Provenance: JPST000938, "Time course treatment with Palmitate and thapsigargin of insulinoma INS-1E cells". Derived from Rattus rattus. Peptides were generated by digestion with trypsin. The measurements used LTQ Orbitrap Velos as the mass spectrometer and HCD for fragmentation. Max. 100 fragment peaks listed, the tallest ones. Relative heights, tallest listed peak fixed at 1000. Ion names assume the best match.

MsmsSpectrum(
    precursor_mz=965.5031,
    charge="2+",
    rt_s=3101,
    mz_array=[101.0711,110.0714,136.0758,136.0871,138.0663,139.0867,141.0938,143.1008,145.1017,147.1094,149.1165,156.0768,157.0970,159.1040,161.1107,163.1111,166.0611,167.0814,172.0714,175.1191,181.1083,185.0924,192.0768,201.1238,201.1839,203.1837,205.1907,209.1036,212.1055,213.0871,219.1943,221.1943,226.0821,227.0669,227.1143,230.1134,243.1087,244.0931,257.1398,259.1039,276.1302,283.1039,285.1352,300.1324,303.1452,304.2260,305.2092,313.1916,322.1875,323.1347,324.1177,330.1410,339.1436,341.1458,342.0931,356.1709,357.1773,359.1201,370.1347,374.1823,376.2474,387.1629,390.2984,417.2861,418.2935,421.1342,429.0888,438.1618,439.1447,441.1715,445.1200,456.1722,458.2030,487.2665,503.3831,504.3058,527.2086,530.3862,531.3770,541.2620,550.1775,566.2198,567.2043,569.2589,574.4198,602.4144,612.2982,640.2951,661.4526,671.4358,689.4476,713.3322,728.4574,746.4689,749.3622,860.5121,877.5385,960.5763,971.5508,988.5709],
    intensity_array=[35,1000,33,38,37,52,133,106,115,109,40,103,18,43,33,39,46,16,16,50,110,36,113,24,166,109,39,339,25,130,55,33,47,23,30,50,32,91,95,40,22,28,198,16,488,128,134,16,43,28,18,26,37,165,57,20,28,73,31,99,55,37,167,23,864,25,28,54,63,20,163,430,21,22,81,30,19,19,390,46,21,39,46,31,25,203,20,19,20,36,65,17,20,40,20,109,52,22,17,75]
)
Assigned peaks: 101.0711 (immonium Q), 110.0714 (immonium H), 172.0714 (internal-GN), 181.1083 (internal-AH-CO), 185.0924 (internal-PD-CO), 209.1036 (internal-AH), 213.0871 (internal-PD), 243.1087 (internal-NQ), 244.0931 (internal-DQ), 259.1039 (internal-SGN), 285.1352 (y2-H2O), 300.1324 (internal-GNQ), 303.1452 (y2), 305.2092 (tag ion), 322.1875 (internal-IAH), 330.1410 (internal-ASGN), 341.1458 (internal-QPD), 356.1709 (y3-H2O), 357.1773 (internal-QDI), 359.1201 (internal-DQD), 374.1823 (y3), 387.1629 (internal-SGNQ), 390.2984 (a1), 418.2935 (b1), 456.1722 (internal-PDQD), 487.2665 (y4), 503.3831 (a2), 531.3770 (b2), 569.2589 (internal-PDQDI), 574.4198 (a3), 602.4144 (b3), 640.2951 (internal-PDQDIA), 661.4526 (a4), 671.4358 (b4-H2O), 689.4476 (b4), 713.3322 (y6-NH3), 728.4574 (b5-H2O), 746.4689 (b5), 860.5121 (b6), 960.5763 (a7), 971.5508 (b7-NH3), 988.5709 (b7)
Best candidate: (itraq8)-LLASGNQPDQDIAHF
Confidence: very strong
Mods: an iTRAQ 8-plex tag on the N-terminus
Theoretical neutral mass: 1928.9899 Da
Explained intensity: 66%
Backbone bonds with an ion: 10 of 14
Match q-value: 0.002
Specificity: one end was not made by the enzyme